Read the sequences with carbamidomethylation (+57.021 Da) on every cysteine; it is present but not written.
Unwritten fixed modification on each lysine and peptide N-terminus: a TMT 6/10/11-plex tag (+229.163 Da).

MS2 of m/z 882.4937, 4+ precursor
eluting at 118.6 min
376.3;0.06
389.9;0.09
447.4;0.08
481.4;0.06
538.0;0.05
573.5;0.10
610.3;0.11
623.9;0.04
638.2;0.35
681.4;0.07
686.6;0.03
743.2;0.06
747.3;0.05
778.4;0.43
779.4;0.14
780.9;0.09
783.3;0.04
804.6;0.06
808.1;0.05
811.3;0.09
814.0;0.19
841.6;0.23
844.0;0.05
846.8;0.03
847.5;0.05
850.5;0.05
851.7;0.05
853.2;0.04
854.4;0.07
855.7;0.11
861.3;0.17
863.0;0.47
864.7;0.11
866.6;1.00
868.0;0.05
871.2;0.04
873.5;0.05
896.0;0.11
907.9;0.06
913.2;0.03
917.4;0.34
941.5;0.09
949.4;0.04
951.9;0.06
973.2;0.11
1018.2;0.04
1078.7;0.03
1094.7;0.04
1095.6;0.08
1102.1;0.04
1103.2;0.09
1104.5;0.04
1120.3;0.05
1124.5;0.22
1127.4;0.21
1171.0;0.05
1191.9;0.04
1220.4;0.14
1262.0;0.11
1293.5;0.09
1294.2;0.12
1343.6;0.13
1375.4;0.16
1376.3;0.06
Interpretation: SGKTELAEPIAIRPTSETVM[+15.9949]YPAYAK [very strong, 99%]
Modifications: oxidation on M20
Chemical formula: C150[13C]12H263N34[15N]3O47S
Backbone bonds with an ion: 15 of 25
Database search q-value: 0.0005
Neutral mass: 3525.946 Da
Labelled peaks: 863.0: b20+++, 778.4: y5, 638.2: b8++, 917.4: b21+++, 1127.4: y18++, 814.0: b19+++, 1375.4: b21++, 779.4: y5 13C, 1220.4: b19++, 610.3: y3, 973.2: b23+++, 573.5: b7++, 1293.5: b20++, 780.9: b18+++, 941.5: y6, 389.9: y5++, 447.4: y2, 681.4: y4, 376.3: y1, 481.4: b5++, 538.0: b6++, 1120.3: b17++, 1191.9: y19++, 1078.7: y17++, 913.2: b13++

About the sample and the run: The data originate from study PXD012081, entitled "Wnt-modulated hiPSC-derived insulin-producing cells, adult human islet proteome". Organism: Homo sapiens. The study tests whether modulating Wnt signalling (WNT3A, WNT4, WNT5A, WNT5B, WNT5A plus WNT5B, or the tankyrase inhibitor G007-LK) helps hiPSC-derived stage 7 insulin-producing cells mature toward adult human islets. Cells from three hiPSC lines at stages S6, S7 day 7, S7 day 14 and Wnt-modulated S7 cells, together with pooled adult human islets, were compared by TMT 11-plex global proteomics. Each LC-MS run is one basic-pH fraction of a multiplexed pool, so each run holds all conditions. The sample: run type: fraction series; material: hiPSC-derived pancreatic endocrine cells and adult pancreatic islets (mixed in TMT pool); extract: basic pH reversed-phase peptide fraction. Digest: trypsin. Note that the data were acquired on Orbitrap Fusion with CID fragmentation. Fragment m/z values are accurate only to about 0.5.